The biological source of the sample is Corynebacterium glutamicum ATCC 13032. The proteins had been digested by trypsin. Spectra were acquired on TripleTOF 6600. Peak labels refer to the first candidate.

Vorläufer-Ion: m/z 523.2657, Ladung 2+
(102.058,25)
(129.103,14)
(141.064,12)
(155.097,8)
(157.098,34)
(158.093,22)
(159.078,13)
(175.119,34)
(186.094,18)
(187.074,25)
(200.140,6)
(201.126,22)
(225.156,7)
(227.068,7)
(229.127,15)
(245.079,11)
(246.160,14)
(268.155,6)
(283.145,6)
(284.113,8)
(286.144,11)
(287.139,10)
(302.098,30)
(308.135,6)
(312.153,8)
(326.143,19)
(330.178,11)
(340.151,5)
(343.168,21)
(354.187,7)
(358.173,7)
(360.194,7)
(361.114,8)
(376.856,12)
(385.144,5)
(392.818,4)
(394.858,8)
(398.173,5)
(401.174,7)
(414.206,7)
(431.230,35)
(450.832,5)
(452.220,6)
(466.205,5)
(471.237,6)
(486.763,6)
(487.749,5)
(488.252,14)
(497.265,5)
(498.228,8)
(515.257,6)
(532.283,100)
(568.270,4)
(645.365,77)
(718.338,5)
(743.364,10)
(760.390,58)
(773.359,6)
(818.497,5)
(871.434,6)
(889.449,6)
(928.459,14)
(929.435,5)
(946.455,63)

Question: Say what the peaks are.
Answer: 175.119 = y1 | 246.160 = y2 | 360.194 = y3 | 431.230 = y4 | 532.283 = y5 | 645.365 = y6 | 760.390 = y7 | 889.449 = y8 | 946.455 = y9 | 157.098 = b2 | 286.144 = b3 | 401.174 = b4 | 158.093 = y1-NH3 | 229.127 = y2-NH3 | 343.168 = y3-NH3 | 414.206 = y4-NH3 | 515.257 = y5-NH3 | 743.364 = y7-NH3 | 871.434 = y8-H2O | 928.459 = y9-H2O | 929.435 = y9-NH3 | 129.103 = a2 | 302.098 = internal GED | 358.173 = internal TANA

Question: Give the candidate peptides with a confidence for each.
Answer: VGEDITANAR
P(correct): 0.99

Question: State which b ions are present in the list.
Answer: b2, b3 and b4.